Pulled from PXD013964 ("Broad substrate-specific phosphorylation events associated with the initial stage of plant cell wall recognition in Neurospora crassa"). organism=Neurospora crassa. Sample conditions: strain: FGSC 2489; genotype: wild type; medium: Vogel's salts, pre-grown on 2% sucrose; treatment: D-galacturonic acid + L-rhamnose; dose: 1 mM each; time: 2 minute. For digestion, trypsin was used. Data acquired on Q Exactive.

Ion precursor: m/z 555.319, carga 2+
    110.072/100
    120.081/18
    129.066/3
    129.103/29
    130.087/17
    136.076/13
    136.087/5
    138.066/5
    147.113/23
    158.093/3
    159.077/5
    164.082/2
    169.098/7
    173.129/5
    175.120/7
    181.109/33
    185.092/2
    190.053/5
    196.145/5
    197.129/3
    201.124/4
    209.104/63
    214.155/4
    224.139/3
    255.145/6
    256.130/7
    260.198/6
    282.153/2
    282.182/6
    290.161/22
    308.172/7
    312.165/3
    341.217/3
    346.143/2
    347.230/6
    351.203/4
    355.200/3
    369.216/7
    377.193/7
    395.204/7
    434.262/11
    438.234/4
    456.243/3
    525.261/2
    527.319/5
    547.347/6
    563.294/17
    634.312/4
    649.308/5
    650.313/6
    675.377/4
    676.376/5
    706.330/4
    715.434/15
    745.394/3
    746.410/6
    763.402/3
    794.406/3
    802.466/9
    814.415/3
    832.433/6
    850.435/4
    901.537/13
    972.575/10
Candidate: HAVSPALSSIK (firm)
Modifications: none
Molecular formula: C49H84N14O15
Intensity explained: 76%
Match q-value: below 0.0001
Species: Neurospora crassa
Measured neutral mass: 1108.623 Da
Peaks accounted for: 147.113 y1, 260.198 y2, 347.230 y3, 434.262 y4, 547.347 y5, 715.434 y7, 802.466 y8, 901.537 y9, 972.575 y10, 209.104 b2, 308.172 b3, 395.204 b4, 563.294 b6, 282.153 b6 2+, 676.376 b7, 763.402 b8, 850.435 b9, 129.103 y1-H2O, 130.087 y1-NH3, 290.161 b3-H2O, 377.193 b4-H2O, 745.394 b8-H2O, 832.433 b9-H2O, 181.109 a2, 169.098 int(PA), 173.129 int(LS-CO), 185.092 int(SP), 201.124 int(LS), 256.130 int(SPA), 282.182 int(PAL), 355.200 int(AVSP), 369.216 int(SPAL), 456.243 int(PALSS), 110.072 immonium H